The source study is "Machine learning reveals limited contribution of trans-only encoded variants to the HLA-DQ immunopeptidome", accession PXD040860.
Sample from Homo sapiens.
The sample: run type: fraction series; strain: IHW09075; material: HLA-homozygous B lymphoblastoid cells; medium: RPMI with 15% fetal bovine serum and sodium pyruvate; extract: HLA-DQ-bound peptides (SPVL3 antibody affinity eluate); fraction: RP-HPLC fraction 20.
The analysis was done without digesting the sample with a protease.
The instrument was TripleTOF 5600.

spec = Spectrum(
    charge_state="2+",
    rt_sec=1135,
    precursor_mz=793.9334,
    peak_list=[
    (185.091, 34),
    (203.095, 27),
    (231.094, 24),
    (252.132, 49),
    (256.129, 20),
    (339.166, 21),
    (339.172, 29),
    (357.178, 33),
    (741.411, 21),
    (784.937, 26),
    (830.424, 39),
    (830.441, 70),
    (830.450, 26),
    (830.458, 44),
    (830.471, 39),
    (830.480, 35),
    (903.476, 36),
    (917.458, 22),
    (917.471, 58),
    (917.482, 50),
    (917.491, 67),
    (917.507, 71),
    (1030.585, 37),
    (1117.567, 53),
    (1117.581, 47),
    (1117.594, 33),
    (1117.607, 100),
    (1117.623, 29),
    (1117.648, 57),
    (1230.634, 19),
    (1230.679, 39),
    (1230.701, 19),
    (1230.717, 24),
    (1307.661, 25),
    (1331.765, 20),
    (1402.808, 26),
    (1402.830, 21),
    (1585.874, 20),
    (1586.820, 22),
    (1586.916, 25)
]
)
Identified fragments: 185.091 is b2, 256.129 is b3, 339.166 is b4-H2O, 357.178 is b4, 741.411 is b15++, 784.937 is prec-H2O++, 830.441 is y8, 917.471 is y9, 1030.585 is y10, 1117.581 is y11, 1230.679 is y12, 1331.765 is y13, 1402.808 is y14
Peptide: SPATLSLSPGERATLS [0.99]
Modifications: none; Elemental formula: C67H115N19O25; Theoretical neutral mass: 1585.8312 Da; Mass error: +13.3 ppm; Share of listed intensity explained: 31%; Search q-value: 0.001; Observed mass: 1585.852 Da; Residues the ladder does not order: S1-P2, P9-L15